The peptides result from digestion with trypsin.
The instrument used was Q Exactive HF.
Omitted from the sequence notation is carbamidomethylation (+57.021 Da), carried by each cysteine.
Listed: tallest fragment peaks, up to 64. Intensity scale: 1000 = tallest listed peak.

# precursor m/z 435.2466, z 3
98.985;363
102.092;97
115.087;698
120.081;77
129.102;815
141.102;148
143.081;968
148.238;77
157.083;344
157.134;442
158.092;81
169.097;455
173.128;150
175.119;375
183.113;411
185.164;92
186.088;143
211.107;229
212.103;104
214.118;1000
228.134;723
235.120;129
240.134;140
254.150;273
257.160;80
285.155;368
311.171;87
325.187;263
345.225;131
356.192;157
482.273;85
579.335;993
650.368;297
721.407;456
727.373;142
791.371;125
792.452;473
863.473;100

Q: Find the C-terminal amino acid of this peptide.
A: That is arginine (R).

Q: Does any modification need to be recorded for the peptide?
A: No.

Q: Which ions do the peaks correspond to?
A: {"y1 +R": 175.119, "y3 +GL": 345.225, "y5 +PH": 579.335, "y6 +A": 650.368, "y7 +A": 721.407, "y8 +A": 792.452, "y9 +A": 863.473, "b2 +LN": 228.134, "y1-NH3": 158.092, "b2-NH3": 211.107, "int AAA": 214.118, "int AAP": 240.134, "int AAAA": 285.155, "int AAAP": 311.171}

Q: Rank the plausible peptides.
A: LNAAAAAAAPHGLR
Confidence: 99%

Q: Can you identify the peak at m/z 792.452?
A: m/z 792.452, ion y8, the last 8 residues (AAAPHGLR), charge 1+.

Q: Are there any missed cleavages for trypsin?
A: Missed cleavages: none.

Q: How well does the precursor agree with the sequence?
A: The expected m/z is 435.2458, making the error +1.8 ppm.

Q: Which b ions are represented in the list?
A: b2.